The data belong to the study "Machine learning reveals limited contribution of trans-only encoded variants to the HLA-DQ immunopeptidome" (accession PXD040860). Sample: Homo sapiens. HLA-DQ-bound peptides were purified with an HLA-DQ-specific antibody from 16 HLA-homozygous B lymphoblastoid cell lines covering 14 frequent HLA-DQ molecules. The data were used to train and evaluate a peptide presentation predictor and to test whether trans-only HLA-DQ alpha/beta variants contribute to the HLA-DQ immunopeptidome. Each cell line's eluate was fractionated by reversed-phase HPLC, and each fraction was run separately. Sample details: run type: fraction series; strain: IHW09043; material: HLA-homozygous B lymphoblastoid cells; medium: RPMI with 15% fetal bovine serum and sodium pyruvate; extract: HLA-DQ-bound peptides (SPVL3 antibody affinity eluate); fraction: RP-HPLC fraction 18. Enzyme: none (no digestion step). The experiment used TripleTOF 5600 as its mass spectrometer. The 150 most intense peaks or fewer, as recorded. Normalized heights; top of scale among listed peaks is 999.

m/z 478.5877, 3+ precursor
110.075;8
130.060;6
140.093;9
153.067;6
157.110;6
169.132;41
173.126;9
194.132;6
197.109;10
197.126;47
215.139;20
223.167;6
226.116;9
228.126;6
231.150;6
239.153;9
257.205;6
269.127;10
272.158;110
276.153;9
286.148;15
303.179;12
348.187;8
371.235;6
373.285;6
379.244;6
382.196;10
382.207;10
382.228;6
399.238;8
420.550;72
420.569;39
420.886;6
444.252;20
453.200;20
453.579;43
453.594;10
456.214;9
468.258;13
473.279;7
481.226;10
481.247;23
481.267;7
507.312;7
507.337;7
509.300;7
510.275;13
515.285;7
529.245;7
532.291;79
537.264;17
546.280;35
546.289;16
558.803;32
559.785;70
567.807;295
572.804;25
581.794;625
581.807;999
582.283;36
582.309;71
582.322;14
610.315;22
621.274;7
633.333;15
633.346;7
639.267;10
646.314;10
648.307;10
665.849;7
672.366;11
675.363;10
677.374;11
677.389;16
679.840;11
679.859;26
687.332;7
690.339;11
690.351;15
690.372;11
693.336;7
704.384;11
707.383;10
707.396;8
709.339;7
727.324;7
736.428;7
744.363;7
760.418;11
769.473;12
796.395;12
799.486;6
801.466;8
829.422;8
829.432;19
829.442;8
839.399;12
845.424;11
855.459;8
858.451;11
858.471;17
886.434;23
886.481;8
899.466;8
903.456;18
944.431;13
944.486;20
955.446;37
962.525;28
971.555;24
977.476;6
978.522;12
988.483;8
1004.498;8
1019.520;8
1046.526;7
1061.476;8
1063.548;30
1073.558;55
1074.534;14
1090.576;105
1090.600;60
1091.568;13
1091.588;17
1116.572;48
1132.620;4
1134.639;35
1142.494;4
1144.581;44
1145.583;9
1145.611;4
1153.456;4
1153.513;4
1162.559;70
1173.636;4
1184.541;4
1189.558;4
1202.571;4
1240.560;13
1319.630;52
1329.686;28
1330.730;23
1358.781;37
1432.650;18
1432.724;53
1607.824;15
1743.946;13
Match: RELSFGRGSTAPVG, probability 99%
Elemental formula: C61H100N20O20 | Calculated monoisotopic mass: 1432.7423 Da | Mass error: -0.7 ppm | Intensity explained: 34% | From protein: Protein disulfide-isomerase A6 (PDIA6, Q15084) | Location: 386-399 | Organism: Homo sapiens | Neutral mass: 1432.741 Da | Order taken from the database: R1-E2, S4-F5, R7-S9, P12-V13
Matched peaks:
mz,ion
269.127,b(2)-NH3
272.158,y(3)
286.148,b(2)
348.187,internal LSF
371.235,a(3)
382.207,b(3)-NH3
399.238,b(3)
444.252,y(5)
468.258,b(4)-H2O
546.280,b(10)(2+)
572.804,b(11)-H2O(2+)
581.807,b(11)(2+)
582.309,b(11)(2+) M+1
633.333,b(5)
679.859,b(13)(2+)
690.351,b(6)
829.432,b(7)-NH3
886.434,b(8)-NH3
1073.558,b(10)-H2O
1074.534,b(10)-NH3
1144.581,b(11)-H2O
1145.583,b(11)-H2O M+1